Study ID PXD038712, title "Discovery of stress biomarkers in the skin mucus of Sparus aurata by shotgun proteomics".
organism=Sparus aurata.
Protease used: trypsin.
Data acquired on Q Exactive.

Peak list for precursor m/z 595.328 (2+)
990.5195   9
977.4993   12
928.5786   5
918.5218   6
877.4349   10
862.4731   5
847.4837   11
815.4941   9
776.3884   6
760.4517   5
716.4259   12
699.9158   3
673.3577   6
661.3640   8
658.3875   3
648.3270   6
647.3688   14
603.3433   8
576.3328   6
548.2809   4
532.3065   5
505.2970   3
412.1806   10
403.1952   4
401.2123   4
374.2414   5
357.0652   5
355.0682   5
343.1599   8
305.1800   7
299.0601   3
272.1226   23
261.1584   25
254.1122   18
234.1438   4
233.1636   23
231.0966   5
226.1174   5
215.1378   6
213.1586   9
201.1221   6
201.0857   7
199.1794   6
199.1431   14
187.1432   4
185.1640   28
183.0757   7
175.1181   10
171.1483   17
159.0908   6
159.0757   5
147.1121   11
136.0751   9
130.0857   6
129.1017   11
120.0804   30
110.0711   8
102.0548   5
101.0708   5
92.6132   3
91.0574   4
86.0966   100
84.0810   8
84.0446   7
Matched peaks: imm(K-NH3) = 84.0810, imm(L/I) = 86.0966, y1-H2O = 129.1017, y1-NH3 = 130.0857, y1 = 147.1121, b2-H2O = 183.0757, b2 = 201.0857, y2 = 234.1438, b3-H2O = 254.1122, b3 = 272.1226, y3 = 305.1800, b4 = 343.1599, b5-H2O = 412.1806, y5 = 505.2970, y6 = 576.3328, y7 = 647.3688, y8 = 760.4517, y9 = 847.4837, y10 = 918.5218
Matches:
- (+42.01)-ASAASIAASIASK | probable
PTMs: acetylation on the N-terminus; Formula: C50H88N14O19; Theoretical neutral mass: 1188.6350 Da; Intensity explained: 41%; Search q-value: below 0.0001; Source protein: Phosphatidylinositol 5-phosphate 4-kinase type-2 alpha (PIP4K2A, A0A671WBN8); Species: Sparus aurata; Measured neutral mass: 1188.641 Da; Residues the ladder does not order: A1-S2, S9-I10